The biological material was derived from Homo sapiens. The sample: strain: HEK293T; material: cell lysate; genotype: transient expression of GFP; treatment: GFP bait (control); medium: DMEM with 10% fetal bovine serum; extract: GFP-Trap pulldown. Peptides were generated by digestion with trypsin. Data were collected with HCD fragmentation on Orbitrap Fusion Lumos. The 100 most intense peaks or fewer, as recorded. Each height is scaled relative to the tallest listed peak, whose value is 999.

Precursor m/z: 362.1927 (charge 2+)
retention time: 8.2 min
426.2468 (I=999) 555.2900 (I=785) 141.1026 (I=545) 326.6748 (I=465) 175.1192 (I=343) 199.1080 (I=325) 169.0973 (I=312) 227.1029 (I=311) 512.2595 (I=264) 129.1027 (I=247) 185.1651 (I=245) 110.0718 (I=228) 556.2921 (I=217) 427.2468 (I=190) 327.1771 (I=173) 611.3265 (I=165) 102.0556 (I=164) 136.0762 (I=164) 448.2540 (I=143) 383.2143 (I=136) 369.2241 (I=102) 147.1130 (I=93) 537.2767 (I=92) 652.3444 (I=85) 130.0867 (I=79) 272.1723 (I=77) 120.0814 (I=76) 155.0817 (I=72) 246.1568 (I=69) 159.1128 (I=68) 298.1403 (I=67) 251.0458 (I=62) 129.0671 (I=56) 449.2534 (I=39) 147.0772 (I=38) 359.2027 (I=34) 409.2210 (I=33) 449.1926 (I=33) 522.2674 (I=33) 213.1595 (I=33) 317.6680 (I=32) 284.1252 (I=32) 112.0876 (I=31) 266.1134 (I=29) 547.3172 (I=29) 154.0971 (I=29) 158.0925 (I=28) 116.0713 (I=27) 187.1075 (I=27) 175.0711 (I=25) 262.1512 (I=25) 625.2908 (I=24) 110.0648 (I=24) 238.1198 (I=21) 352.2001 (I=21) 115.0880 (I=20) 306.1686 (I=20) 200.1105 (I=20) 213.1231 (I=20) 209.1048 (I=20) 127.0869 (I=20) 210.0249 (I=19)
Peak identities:
175.1192: y1
272.1723: y2
369.2241: y3
426.2468: y4
555.2900: y5
652.3444: y6
326.6748: y6^2
169.0973: b2
298.1403: b3
158.0925: y1-NH3
352.2001: y3-NH3
409.2210: y4-NH3
537.2767: y5-H2O
317.6680: y6-H2O^2
141.1026: a2
127.0869: int. GP-CO
155.0817: int. GP
199.1080: int. PE-CO
227.1029: int. PE
266.1134: int. PEG-H2O
284.1252: int. PEG
102.0556: immonium E
112.0876: immonium R-NH3
200.1105: int. PE-CO 13C
327.1771: y6^2 13C
427.2468: y4 13C
556.2921: y5 13C
Possible identities:
* APEGPPR (almost certain)
Mods: none | Chemical formula: C31H50N10O10 | Monoisotopic mass: 722.3711 Da | Share of listed intensity explained: 68% | Observed mass: 722.371 Da